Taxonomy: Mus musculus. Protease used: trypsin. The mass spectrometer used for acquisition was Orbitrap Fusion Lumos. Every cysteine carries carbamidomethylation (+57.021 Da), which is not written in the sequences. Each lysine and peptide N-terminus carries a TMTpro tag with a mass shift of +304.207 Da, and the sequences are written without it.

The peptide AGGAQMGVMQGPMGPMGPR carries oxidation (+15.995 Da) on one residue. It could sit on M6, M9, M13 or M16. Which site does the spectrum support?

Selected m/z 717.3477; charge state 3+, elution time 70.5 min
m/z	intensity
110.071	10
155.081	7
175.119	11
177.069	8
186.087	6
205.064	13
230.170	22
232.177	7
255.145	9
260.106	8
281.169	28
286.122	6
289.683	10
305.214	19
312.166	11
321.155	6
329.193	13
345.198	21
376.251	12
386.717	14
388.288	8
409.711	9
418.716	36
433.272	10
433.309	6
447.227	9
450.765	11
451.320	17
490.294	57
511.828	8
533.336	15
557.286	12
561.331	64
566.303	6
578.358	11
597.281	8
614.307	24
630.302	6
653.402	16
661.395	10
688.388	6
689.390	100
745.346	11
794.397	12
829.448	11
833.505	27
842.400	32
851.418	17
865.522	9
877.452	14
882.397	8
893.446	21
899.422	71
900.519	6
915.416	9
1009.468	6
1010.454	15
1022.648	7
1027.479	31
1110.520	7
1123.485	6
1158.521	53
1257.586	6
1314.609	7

M6 is the modified position, so the peptide reads AGGAQM[Oxidation]GVMQGPMGPMGPR. b7 at 893.446, y11 at 1158.521 and y13 at 1314.609 can be explained by M6 but not by M9. M6 fits y8 at 842.400, y9 at 899.422 and y11 at 1158.521; the alternative, M13, fails to. Putting the modification on M6 matches y8 at 842.400, y9 at 899.422 and y11 at 1158.521; putting it on M16 does not.

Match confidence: 99%
Fragment matches: 175.119 (y1); 329.193 (y3); 557.286 (y5); 614.307 (y6); 745.346 (y7); 842.400 (y8); 899.422 (y9); 1027.479 (y10); 1158.521 (y11); 1257.586 (y12); 1314.609 (y13); 376.251 (b1); 433.272 (b2); 490.294 (b3); 561.331 (b4); 689.390 (b5); 893.446 (b7); 255.145 (y2-NH3); 312.166 (y3-NH3); 597.281 (y6-NH3); 882.397 (y9-NH3); 1010.454 (y10-NH3); 829.448 (b7-CH4SO); 533.336 (a4); 661.395 (a5); 155.081 (internal GP); 177.069 (internal M[Oxidation]G-CO); 186.087 (internal QG); 205.064 (internal M[Oxidation]G); 260.106 (internal MQ); 286.122 (internal GPM); 305.214 (whole tag)